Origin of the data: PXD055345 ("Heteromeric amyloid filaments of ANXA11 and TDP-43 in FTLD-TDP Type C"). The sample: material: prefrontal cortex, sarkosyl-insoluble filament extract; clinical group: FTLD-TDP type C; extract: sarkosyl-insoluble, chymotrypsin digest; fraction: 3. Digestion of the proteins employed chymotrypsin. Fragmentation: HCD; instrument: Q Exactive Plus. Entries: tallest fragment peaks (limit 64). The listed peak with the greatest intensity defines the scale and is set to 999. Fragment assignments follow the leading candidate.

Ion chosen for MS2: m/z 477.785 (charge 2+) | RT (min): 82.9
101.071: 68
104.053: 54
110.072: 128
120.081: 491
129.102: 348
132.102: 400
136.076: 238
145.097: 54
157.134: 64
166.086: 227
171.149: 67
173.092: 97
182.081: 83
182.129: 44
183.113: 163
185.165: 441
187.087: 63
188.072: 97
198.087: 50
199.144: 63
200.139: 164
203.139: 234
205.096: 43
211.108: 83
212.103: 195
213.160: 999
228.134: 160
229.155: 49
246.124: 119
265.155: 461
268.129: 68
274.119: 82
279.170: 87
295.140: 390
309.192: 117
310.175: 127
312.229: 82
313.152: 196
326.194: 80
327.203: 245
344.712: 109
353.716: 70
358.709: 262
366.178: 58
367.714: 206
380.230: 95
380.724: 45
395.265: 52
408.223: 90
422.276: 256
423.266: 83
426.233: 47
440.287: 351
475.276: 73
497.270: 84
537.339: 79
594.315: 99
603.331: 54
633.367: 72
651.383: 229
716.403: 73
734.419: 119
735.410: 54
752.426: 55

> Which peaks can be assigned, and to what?
101.071 [a1] | 132.102 [y1] | 200.139 [a2] | 203.139 [y2] | 211.108 [b2-NH3] | 228.134 [b2] | 295.140 [int. PNT-H2O] | 309.192 [b3-H2O] | 310.175 [b3-NH3] | 312.229 [int. VVL] | 313.152 [int. PNT] | 327.203 [b3] | 422.276 [b4-H2O] | 426.233 [int. LPNT] | 440.287 [b4] | 497.270 [y5-H2O] | 537.339 [b5] | 633.367 [b6-H2O] | 651.383 [b6] | 734.419 [b7-H2O] | 735.410 [b7-NH3] | 752.426 [b7]

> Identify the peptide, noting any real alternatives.
QVVLPNTAL, very high, 99%

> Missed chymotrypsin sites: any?
It has none.